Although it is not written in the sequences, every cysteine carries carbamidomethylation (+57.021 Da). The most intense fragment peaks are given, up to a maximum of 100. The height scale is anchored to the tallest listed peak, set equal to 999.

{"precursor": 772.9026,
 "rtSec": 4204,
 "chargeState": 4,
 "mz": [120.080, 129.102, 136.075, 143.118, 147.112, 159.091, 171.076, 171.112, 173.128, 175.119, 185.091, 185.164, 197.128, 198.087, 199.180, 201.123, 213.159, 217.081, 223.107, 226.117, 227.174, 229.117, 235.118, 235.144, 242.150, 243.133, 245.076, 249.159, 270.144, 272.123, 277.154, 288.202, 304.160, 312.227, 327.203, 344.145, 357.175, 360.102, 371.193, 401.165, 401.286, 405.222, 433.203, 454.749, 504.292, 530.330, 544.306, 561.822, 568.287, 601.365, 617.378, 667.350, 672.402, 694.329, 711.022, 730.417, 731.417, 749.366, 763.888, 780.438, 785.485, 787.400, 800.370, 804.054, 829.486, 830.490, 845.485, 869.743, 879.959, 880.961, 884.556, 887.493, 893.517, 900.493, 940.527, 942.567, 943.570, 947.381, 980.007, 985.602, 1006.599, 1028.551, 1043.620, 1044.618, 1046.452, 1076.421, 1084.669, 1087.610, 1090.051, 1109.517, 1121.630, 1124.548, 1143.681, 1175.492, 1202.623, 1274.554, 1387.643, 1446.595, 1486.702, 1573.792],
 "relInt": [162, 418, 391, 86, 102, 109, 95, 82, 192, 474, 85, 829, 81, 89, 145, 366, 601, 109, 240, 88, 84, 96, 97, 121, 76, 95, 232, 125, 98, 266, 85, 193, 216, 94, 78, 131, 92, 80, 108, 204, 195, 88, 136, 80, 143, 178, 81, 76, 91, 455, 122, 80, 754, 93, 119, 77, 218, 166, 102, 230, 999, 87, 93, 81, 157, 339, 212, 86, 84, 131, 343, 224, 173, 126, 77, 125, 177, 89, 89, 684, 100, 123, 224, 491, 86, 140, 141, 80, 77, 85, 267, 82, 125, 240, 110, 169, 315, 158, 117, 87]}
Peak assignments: y(1) = 175.119, a(2) = 185.164, b(2) = 213.159, internal VGD = 272.123, y(2) = 288.202, b(3) = 312.227, internal DEV = 344.145, internal DDE = 360.102, internal DEVG = 401.165, y(3) = 401.286, y(4) = 530.330, y(5) = 601.365, y(6) = 672.402, b(12)^2 = 694.329, y(7) = 785.485, y(8) = 884.556, b(8) = 900.493, y(9) = 985.602, b(9) = 1028.551, y(10) = 1084.669, b(12) = 1387.643
Candidate sequences:
* VLVDMSRVQDDEVGDGTTSVTVLAAELLR [almost certain, 99%]
Theoretical neutral mass: 3087.5758 Da; Precursor mass error: +1.8 ppm; Protein match: T-complex protein 1 subunit beta (CCT2, P78371); Position in protein: 83-111; Species: Homo sapiens; Precursor neutral mass: 3087.581 Da

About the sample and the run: Organism(s): Homo sapiens. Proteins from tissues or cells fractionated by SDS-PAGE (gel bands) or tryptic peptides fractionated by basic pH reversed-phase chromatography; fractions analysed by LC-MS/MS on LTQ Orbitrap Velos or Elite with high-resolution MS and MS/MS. Sample details: clinical group: histologically normal; time: fetal; material: testis; extract: basic reversed-phase peptide fractionation; method: basic reversed-phase fractionation, LTQ Orbitrap Elite; fraction: 21. The protease here was trypsin. Fragmentation was done with HCD.